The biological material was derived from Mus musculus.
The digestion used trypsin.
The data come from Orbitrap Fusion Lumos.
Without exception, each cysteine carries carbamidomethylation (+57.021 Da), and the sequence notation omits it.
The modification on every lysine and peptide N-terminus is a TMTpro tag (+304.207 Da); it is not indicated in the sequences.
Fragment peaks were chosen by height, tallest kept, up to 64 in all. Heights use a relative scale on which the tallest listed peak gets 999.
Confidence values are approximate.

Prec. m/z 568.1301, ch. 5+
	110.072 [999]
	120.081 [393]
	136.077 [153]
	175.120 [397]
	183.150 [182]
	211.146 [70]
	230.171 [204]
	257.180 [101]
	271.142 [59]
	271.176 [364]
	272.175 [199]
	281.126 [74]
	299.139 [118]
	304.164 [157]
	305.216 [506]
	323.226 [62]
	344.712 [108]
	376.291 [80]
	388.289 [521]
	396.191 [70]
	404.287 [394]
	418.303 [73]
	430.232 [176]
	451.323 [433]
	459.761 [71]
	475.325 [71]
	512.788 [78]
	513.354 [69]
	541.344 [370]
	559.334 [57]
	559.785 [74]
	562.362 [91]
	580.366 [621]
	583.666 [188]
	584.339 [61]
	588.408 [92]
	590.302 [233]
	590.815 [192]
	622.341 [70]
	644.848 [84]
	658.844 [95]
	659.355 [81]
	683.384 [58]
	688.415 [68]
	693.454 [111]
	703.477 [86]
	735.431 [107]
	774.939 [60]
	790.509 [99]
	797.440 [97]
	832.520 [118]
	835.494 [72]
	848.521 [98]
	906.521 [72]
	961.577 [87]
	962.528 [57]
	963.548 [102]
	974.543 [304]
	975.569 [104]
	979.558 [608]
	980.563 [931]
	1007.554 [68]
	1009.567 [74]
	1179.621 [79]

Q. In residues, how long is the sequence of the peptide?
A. It contains 16 residues.

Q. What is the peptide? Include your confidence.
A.
1. VHFFTQDHKPSNPLEK - 0.90

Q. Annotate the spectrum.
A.
m/z 110.072: H immonium
m/z 120.081: F immonium
m/z 183.150: int. PL-28
m/z 211.146: int. PL
m/z 271.176: b2^2+
m/z 281.126: int. PSN-18
m/z 299.139: int. PSN
m/z 305.216: cleaved tag
m/z 344.712: b3^2+
m/z 376.291: a1
m/z 396.191: int. PSNP
m/z 404.287: b1
m/z 451.323: y1
m/z 459.761: b5-18^2+
m/z 513.354: a2
m/z 541.344: b2
m/z 562.362: y2-18
m/z 580.366: y2
m/z 583.666: b9^3+
m/z 658.844: b8^2+
m/z 688.415: b3
m/z 693.454: y3
m/z 790.509: y4
m/z 1179.621: b7

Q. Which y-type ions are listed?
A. y1, y2, y3 and y4.

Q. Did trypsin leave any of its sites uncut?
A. Count: 0.